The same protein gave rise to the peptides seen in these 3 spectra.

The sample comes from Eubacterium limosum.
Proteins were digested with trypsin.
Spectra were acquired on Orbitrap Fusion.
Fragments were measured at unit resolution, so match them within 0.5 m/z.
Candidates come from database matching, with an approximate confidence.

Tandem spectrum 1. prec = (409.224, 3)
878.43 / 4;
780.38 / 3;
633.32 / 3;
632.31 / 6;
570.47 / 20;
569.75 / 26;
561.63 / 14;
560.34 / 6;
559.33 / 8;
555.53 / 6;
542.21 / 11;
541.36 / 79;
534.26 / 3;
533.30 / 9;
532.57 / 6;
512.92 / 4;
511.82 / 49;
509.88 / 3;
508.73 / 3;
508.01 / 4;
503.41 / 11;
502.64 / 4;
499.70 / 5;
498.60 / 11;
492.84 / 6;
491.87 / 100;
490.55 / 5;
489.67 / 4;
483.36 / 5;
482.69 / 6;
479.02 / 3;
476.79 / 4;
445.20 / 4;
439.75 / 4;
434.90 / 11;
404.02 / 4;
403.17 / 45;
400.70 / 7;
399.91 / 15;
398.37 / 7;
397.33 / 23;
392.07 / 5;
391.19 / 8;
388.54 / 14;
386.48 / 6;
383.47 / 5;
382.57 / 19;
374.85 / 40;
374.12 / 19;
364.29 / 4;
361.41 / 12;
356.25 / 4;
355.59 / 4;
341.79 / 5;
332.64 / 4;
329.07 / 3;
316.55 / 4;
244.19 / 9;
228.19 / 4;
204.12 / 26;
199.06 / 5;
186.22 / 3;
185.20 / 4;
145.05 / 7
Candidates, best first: {"SGVNSVHILDGK": "99%"}
Interpreted peaks:
878.43 / 4 (?);
780.38 / 3 (?);
633.32 / 3 (?);
632.31 / 6 (?);
570.47 / 20 (?);
569.75 / 26 (y11^2);
561.63 / 14 (?);
560.34 / 6 (?);
559.33 / 8 (?);
555.53 / 6 (?);
542.21 / 11 (?);
541.36 / 79 (y10^2);
534.26 / 3 (?);
533.30 / 9 (?);
532.57 / 6 (?);
512.92 / 4 (?);
511.82 / 49 (b10^2);
509.88 / 3 (?);
508.73 / 3 (?);
508.01 / 4 (?);
503.41 / 11 (?);
502.64 / 4 (?);
499.70 / 5 (?);
498.60 / 11 (?);
492.84 / 6 (?);
491.87 / 100 (y9^2);
490.55 / 5 (?);
489.67 / 4 (?);
483.36 / 5 (?);
482.69 / 6 (?);
479.02 / 3 (?);
476.79 / 4 (?);
445.20 / 4 (b5);
439.75 / 4 (?);
434.90 / 11 (y8^2);
404.02 / 4 (?);
403.17 / 45 (prec-H2O^3);
400.70 / 7 (?);
399.91 / 15 (?);
398.37 / 7 (?);
397.33 / 23 (?);
392.07 / 5 (?);
391.19 / 8 (y7^2);
388.54 / 14 (?);
386.48 / 6 (?);
383.47 / 5 (?);
382.57 / 19 (y7-H2O^2 or y7-NH3^2);
374.85 / 40 (?);
374.12 / 19 (?);
364.29 / 4 (?);
361.41 / 12 (y10^3);
356.25 / 4 (?);
355.59 / 4 (?);
341.79 / 5 (?);
332.64 / 4 (?);
329.07 / 3 (?);
316.55 / 4 (?);
244.19 / 9 (b3);
228.19 / 4 (?);
204.12 / 26 (y2);
199.06 / 5 (?);
186.22 / 3 (?);
185.20 / 4 (?);
145.05 / 7 (b2)

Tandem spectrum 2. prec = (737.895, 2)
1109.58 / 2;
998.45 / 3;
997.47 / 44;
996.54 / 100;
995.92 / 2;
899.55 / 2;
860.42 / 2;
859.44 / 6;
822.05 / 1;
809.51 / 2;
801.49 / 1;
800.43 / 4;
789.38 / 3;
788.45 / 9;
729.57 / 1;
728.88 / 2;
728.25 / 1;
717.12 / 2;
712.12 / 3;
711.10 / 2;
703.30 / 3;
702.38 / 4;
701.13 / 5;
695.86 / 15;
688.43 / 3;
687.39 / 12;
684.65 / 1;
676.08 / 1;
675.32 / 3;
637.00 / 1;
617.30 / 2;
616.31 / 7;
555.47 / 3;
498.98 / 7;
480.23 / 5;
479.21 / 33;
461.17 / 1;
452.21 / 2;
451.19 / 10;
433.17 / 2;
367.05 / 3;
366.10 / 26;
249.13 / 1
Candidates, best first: {"SDYIPVIAPIGSDK": "99%"}
Interpreted peaks:
1109.58 / 2 (?);
998.45 / 3 (?);
997.47 / 44 (y10 13C);
996.54 / 100 (y10);
995.92 / 2 (?);
899.55 / 2 (?);
860.42 / 2 (b8 13C);
859.44 / 6 (b8);
822.05 / 1 (?);
809.51 / 2 (?);
801.49 / 1 (y8 13C);
800.43 / 4 (y8);
789.38 / 3 (b7 13C);
788.45 / 9 (b7);
729.57 / 1 (?);
728.88 / 2 (?);
728.25 / 1 (?);
717.12 / 2 (?);
712.12 / 3 (?);
711.10 / 2 (?);
703.30 / 3 (?);
702.38 / 4 (?);
701.13 / 5 (?);
695.86 / 15 (?);
688.43 / 3 (y7 13C);
687.39 / 12 (y7);
684.65 / 1 (?);
676.08 / 1 (?);
675.32 / 3 (b6);
637.00 / 1 (?);
617.30 / 2 (y6 13C);
616.31 / 7 (y6);
555.47 / 3 (y11^2);
498.98 / 7 (y10^2);
480.23 / 5 (b4 13C);
479.21 / 33 (b4);
461.17 / 1 (?);
452.21 / 2 (?);
451.19 / 10 (a4);
433.17 / 2 (?);
367.05 / 3 (b3 13C);
366.10 / 26 (b3);
249.13 / 1 (?)

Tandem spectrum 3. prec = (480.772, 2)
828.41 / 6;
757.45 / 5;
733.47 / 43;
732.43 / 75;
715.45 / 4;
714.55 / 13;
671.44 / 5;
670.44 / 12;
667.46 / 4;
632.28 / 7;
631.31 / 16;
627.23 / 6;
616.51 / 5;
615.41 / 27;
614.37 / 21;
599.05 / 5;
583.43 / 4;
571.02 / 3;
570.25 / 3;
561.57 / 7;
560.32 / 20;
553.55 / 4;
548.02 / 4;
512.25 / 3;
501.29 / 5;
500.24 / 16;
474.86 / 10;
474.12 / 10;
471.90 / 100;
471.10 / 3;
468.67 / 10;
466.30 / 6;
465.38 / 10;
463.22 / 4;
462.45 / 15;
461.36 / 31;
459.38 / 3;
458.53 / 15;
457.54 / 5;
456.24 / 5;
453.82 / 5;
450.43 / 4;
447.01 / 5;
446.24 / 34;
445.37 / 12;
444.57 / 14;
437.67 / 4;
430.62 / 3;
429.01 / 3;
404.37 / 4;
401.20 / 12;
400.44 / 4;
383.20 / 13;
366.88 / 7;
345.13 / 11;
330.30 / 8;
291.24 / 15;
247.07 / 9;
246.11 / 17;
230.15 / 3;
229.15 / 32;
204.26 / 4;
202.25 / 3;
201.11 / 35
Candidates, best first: {"DITAVGISGK": "99%"}
Interpreted peaks:
828.41 / 6 (?);
757.45 / 5 (b8);
733.47 / 43 (y8 13C);
732.43 / 75 (y8);
715.45 / 4 (?);
714.55 / 13 (?);
671.44 / 5 (b7 13C);
670.44 / 12 (b7);
667.46 / 4 (?);
632.28 / 7 (y7 13C);
631.31 / 16 (y7);
627.23 / 6 (?);
616.51 / 5 (?);
615.41 / 27 (?);
614.37 / 21 (y7-NH3);
599.05 / 5 (?);
583.43 / 4 (?);
571.02 / 3 (?);
570.25 / 3 (?);
561.57 / 7 (?);
560.32 / 20 (y6);
553.55 / 4 (?);
548.02 / 4 (?);
512.25 / 3 (?);
501.29 / 5 (b5 13C);
500.24 / 16 (b5);
474.86 / 10 (?);
474.12 / 10 (?);
471.90 / 100 (prec-H2O^2);
471.10 / 3 (?);
468.67 / 10 (?);
466.30 / 6 (?);
465.38 / 10 (?);
463.22 / 4 (?);
462.45 / 15 (?);
461.36 / 31 (y5);
459.38 / 3 (?);
458.53 / 15 (?);
457.54 / 5 (?);
456.24 / 5 (?);
453.82 / 5 (?);
450.43 / 4 (?);
447.01 / 5 (?);
446.24 / 34 (?);
445.37 / 12 (?);
444.57 / 14 (?);
437.67 / 4 (?);
430.62 / 3 (?);
429.01 / 3 (?);
404.37 / 4 (y4);
401.20 / 12 (b4);
400.44 / 4 (?);
383.20 / 13 (b4-H2O);
366.88 / 7 (?);
345.13 / 11 (?);
330.30 / 8 (b3);
291.24 / 15 (y3);
247.07 / 9 (?);
246.11 / 17 (?);
230.15 / 3 (?);
229.15 / 32 (b2);
204.26 / 4 (y2);
202.25 / 3 (?);
201.11 / 35 (a2)

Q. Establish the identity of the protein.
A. Acetylglutamate kinase (argB, A0AAC9W4K4).

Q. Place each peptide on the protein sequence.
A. DITAVGISGK (123-132), SDYIPVIAPIGSDK (169-182), SGVNSVHILDGK (261-272).

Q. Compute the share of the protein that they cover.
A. In residues: 36 of 298, or 12%.